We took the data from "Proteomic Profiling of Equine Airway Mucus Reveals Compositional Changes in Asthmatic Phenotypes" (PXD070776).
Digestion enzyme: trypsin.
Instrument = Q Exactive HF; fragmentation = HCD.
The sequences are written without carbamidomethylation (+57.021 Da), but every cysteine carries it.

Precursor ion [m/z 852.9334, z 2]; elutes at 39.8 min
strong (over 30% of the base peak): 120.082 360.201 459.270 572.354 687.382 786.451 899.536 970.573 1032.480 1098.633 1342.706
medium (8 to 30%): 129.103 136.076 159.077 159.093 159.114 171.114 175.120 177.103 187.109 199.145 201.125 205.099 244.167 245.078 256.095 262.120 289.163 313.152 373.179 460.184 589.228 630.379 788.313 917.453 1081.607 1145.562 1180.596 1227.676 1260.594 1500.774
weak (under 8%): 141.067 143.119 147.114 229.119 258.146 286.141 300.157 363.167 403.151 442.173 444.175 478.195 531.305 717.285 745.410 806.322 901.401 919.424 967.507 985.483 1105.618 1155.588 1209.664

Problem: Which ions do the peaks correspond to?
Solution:
- immonium F, 120.082
- internal GT-H2O, 141.067
- internal VA-CO, 143.119
- internal GT, 159.077
- internal VA, 171.114
- y1, 175.120
- a2, 177.103
- internal DI-CO, 201.125
- b2, 205.099
- internal DI, 229.119
- internal DE, 245.078
- b3, 262.120
- y2, 289.163
- y3, 360.201
- b4, 363.167
- internal GTDE, 403.151
- internal DEQA, 444.175
- y4, 459.270
- b5-H2O, 460.184
- b5, 478.195
- y5, 572.354
- b6-H2O, 589.228
- y6, 687.382
- b7-H2O, 717.285
- y7, 786.451
- y8, 899.536
- b9, 919.424
- y9, 970.573
- y10-NH3, 1081.607
- y10, 1098.633
- y11-H2O, 1209.664
- y11, 1227.676
- y12, 1342.706
- y14, 1500.774

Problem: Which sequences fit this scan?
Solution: {"GFGTDEQAIVDIVANR": "99%"}

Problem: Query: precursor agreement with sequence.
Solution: The m/z should be 852.9312 in theory, so the error is +2.6 ppm.

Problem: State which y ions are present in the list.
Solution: y1, y2, y3, y4, y5, y6, y7, y8, y9, y10, y11, y12 and y14.

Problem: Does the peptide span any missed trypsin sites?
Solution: No site was missed.

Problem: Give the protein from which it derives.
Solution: Annexin (ANXA7, A0A5F5PP70), residues 200 to 215.